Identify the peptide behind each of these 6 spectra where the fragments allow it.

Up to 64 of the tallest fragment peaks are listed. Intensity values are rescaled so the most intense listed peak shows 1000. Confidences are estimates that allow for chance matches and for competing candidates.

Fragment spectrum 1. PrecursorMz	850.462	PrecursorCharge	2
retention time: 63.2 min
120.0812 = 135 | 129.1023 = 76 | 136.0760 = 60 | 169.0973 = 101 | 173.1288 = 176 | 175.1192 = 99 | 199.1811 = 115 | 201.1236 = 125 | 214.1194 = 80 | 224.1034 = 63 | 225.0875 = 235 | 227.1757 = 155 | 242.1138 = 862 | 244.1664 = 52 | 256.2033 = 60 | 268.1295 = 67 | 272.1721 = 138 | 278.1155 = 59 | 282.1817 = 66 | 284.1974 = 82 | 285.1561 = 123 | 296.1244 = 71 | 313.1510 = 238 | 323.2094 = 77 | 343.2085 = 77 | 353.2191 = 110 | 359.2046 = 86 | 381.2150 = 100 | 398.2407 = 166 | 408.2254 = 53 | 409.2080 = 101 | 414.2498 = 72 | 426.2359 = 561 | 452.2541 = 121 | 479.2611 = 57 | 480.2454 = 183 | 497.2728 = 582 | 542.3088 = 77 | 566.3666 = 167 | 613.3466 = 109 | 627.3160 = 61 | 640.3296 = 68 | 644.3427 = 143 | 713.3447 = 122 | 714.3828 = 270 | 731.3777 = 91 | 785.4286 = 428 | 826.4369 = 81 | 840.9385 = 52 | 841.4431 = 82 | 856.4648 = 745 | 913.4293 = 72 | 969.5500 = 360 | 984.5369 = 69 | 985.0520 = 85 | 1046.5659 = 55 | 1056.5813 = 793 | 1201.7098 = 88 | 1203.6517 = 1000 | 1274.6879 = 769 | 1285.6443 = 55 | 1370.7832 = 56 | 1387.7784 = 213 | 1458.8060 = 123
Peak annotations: immonium F (120.0812), internal PA (169.0973), internal SL-CO (173.1288), y1 (175.1192), internal SL (201.1236), a2 (214.1194), b2-H2O (224.1034), b2 (242.1138), y2 (272.1721), internal PAL (282.1817), a3 (285.1561), b3 (313.1510), y3 (343.2085), internal PALA (353.2191), a4 (398.2407), b4-H2O (408.2254), y4 (414.2498), b4 (426.2359), b5-H2O (479.2611), b5 (497.2728), y5 (542.3088), y6 (613.3466), b6 (644.3427), b7 (731.3777), y8 (785.4286), y9 (856.4648), y10 (969.5500), y11 (1056.5813), y12 (1203.6517), y13 (1274.6879), y14 (1387.7784), y15 (1458.8060)
Putative peptide: [Carbamidomethyl]-SPALAFSLAATAQAAPR, probability 25%; or none of these, probability 75%

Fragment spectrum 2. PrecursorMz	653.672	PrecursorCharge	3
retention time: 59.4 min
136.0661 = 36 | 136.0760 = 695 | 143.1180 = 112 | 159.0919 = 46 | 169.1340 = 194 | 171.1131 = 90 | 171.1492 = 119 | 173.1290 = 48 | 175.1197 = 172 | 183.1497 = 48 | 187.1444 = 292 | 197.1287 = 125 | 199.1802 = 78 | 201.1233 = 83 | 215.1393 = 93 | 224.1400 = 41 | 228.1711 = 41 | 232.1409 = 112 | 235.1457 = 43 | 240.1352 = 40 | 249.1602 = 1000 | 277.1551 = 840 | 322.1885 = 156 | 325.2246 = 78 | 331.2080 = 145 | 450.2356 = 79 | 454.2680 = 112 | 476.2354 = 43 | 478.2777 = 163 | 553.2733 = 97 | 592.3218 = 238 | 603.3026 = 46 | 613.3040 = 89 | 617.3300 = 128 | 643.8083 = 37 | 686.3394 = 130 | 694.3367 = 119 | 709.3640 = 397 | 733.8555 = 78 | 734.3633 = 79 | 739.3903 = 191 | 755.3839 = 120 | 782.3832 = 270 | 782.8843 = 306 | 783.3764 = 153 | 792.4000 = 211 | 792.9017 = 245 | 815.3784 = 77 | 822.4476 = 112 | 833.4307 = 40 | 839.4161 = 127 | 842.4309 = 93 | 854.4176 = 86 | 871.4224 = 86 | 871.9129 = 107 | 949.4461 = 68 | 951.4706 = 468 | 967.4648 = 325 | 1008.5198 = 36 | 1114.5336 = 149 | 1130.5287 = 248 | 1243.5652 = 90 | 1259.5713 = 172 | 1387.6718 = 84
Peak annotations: immonium Y (136.0760), internal VP-CO (169.1340), y1 (175.1197), internal VP (197.1287), internal VK (228.1711), y2 (232.1409), a2 (249.1602), b2 (277.1551), internal PVK (325.2246), y3 (331.2080), internal PVKE (454.2680), y4 (478.2777), y5 (592.3218), internal PVKEY (617.3300), y11^2 (694.3367), y6 (739.3903), y13^2 (792.4000), y13^2 M+1 (792.9017), y7 (854.4176), y8-H2O (949.4461), y8 (967.4648), y9 (1130.5287), y10 (1259.5713), y11 (1387.6718)
Putative peptide: LYVPVKEYP[Oxidation]DFNFVGR, probability 30%; or LYVP[Oxidation]VKEYPDFNFVGR, probability 20%; or none of these, probability 50%

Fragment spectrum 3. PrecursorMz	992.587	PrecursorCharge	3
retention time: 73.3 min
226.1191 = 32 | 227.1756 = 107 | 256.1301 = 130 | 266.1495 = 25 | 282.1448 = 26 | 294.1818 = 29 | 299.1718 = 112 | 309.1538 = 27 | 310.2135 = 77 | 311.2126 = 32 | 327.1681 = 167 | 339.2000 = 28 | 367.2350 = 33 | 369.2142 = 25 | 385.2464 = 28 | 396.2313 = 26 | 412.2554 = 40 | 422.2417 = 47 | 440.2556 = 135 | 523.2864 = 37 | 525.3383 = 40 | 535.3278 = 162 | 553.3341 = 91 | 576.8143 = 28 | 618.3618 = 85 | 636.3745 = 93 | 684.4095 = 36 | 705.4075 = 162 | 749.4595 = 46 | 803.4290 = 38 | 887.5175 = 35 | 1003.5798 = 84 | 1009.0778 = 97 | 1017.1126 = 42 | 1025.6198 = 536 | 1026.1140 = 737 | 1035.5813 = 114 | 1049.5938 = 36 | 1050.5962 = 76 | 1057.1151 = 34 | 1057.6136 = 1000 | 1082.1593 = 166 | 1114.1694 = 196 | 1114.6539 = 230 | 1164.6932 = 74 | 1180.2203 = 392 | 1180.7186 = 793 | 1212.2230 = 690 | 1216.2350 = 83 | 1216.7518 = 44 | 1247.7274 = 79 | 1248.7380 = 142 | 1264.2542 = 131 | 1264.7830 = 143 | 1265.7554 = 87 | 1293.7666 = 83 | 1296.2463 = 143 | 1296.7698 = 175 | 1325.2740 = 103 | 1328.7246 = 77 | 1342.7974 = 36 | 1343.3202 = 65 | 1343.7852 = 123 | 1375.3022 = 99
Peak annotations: internal GPA (226.1191), b2 (227.1756), internal TGP (256.1301), internal PAP (266.1495), b3-H2O (310.2135), internal TGPA (327.1681), b4-H2O (367.2350), internal ITGP (369.2142), b4 (385.2464), a6 (525.3383), b6-H2O (535.3278), b6 (553.3341), b8 (749.4595), y19^2 (1009.0778), y20-CH4SO^2 (1025.6198), y20-CH4SO^2 M+1 (1026.1140), b22-NH3^2 (1050.5962), y20^2 (1057.6136), y21-CH4SO^2 (1082.1593), y21^2 (1114.1694), y23-CH4SO^2 (1180.2203), b13-H2O (1180.7186), y23^2 (1212.2230), y24^2 (1247.7274), y25-CH4SO^2 (1264.2542), y25^2 (1296.2463), y27^2 (1375.3022)
Putative peptide: IITGPAPVLPPAALR[Dimethyl]TPTPAGPTIM[Oxidation]PLIR, probability 25%; or none of these, probability 75%

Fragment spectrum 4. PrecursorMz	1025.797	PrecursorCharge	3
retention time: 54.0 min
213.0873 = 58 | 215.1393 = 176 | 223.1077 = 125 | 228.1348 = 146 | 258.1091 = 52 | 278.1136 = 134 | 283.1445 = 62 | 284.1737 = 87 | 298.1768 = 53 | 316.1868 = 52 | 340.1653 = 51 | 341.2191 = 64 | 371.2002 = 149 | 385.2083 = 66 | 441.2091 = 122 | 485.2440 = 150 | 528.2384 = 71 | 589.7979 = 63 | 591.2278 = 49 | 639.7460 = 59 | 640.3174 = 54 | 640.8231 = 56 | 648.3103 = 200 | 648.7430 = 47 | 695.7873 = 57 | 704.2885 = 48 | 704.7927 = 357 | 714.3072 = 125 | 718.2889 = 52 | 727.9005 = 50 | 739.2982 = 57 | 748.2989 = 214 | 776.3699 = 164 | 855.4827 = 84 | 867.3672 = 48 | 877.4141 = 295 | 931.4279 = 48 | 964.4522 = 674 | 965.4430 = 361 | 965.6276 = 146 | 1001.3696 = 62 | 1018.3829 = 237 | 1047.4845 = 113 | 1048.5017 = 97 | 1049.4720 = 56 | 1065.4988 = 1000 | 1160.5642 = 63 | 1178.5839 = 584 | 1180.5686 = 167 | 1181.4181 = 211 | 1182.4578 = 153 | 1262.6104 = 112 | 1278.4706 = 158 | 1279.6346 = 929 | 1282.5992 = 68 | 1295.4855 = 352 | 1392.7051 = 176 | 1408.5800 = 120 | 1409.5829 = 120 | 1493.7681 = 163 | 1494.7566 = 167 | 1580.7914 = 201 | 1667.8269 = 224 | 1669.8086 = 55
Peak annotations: no ion series assigned
Putative peptide: unassigned

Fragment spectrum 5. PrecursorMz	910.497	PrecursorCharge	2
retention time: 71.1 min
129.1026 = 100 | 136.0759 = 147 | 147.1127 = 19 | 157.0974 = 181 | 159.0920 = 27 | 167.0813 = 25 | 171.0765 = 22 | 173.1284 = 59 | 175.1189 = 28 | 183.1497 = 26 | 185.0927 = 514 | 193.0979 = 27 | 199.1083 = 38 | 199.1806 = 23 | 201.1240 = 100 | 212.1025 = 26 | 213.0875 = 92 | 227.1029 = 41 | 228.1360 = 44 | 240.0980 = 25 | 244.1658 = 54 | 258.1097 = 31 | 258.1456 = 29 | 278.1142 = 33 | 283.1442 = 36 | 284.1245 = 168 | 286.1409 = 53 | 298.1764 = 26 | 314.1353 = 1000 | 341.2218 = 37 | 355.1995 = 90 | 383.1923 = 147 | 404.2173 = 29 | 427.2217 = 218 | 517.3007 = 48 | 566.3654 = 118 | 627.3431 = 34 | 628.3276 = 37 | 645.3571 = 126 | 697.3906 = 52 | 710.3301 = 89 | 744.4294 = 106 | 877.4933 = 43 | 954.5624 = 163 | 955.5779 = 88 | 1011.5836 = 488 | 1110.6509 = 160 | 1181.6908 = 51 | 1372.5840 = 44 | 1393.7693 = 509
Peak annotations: y1-H2O (129.1026), y1 (147.1127), a2 (157.0974), b2-H2O (167.0813), b2 (185.0927), internal PD (213.0875), internal VQ (228.1360), internal QE-H2O (240.0980), internal QE (258.1097), y2-H2O (258.1456), internal PDA (284.1245), a3 (286.1409), b3 (314.1353), internal IVQ (341.2218), internal PDAV (383.1923), y3 (404.2173), b4 (427.2217), y4 (517.3007), y5-H2O (627.3431), y5-NH3 (628.3276), y5 (645.3571), y13^2 (697.3906), b7 (710.3301), y6 (744.4294), y8 (954.5624), y9 (1011.5836), y10 (1110.6509), y11 (1181.6908), y13 (1393.7693)
Putative peptide: [Delta:H(2)C(2)]-SAELPDAVGPIVQLQEK, probability 90%
Share of listed intensity explained: 81%; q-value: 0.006

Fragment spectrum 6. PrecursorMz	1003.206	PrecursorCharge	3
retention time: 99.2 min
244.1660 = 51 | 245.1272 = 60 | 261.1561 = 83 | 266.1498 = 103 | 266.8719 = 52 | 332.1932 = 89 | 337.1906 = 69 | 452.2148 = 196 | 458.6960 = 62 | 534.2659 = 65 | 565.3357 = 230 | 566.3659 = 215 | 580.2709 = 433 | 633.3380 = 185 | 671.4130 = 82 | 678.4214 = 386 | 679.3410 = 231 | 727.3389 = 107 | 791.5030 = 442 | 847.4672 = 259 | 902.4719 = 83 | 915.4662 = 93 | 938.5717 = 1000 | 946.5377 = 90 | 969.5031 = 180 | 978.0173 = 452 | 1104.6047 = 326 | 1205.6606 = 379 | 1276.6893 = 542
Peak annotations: internal FP (245.1272), y2 (261.1561), internal PPA (266.1498), y3 (332.1932), internal PPAAD (452.2148), y5 (534.2659), internal PVAPTV (565.3357), internal PPAADQ (580.2709), y6 (633.3380), internal PTVLIF (671.4130), y8 (847.4672), y9 (946.5377), y20-NH3^2 (969.5031), y20^2 (978.0173), y11 (1104.6047), y12 (1205.6606), y13 (1276.6893)
Putative peptide: DPVAPTVLIFPPAADQVATGTVTIVCVANK, probability 90%
Share of listed intensity explained: 57%

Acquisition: Organism(s): Homo sapiens. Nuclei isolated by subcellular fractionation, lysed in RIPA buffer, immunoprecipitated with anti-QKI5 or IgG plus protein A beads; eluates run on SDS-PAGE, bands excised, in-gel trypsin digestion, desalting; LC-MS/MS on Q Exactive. The sample: strain: THP-1; material: nuclear lysate; treatment: anti-QKI5 immunoprecipitation. The digesting enzyme was trypsin. The fragmentation method was HCD, and the measurements were made on Q Exactive.